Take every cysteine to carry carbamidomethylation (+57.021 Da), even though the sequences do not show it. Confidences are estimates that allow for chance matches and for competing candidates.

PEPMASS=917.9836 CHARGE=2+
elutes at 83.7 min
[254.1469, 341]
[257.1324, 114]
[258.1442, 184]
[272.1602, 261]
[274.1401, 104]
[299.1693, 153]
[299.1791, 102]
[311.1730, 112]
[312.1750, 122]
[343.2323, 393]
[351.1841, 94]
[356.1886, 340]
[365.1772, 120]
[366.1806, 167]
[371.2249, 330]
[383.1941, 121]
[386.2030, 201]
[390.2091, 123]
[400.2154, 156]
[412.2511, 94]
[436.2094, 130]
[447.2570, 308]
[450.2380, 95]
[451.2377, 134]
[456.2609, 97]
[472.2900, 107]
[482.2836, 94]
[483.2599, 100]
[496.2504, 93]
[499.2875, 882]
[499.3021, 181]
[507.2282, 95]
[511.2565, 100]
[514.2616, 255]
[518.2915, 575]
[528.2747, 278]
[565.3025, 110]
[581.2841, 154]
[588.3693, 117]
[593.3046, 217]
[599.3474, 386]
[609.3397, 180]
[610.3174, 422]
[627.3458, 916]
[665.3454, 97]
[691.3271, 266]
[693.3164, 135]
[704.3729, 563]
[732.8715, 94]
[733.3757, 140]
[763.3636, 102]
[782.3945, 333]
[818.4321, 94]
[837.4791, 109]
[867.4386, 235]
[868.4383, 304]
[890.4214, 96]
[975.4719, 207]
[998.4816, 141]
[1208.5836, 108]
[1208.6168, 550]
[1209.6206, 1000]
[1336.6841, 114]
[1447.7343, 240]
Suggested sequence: LSAVQQPIMYWANVSK - high, 99%
PTMs: none
Precursor error: +4.3 ppm
Backbone bonds with an ion: 9 of 15
Protein: ATP synthase subunit g, mitochondrial (atp20, Q09774)
Position in protein: 41-56
Species: Schizosaccharomyces pombe
Residues the ladder does not order: L1-A3, P7-I8, N13-K16
Assignments: 447.2570 is y4, 518.2915 is y5, 704.3729 is y6, 867.4386 is y7, 998.4816 is y8, 1208.6168 is y10, 1336.6841 is y11, 732.8715 is y12++, 782.3945 is y13++, 272.1602 is b3, 371.2249 is b4, 499.2875 is b5, 627.3458 is b6, 837.4791 is b8, 254.1469 is b3-H2O, 609.3397 is b6-H2O, 610.3174 is b6-NH3, 343.2323 is a4, 599.3474 is a6, 258.1442 is internal SAV, 299.1693 is internal AVQ, 386.2030 is internal SAVQ, 691.3271 is internal PIMYW, 733.3757 is y12++ isotope

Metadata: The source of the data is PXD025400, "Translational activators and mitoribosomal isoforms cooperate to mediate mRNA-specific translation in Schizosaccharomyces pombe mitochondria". The biological source of the sample is Schizosaccharomyces pombe 927. Experimental condition: material: mitochondria; extract: anti-cMyc immunoprecipitate. The proteins underwent trypsin digestion. Mass spectrometer used: timsTOF Pro.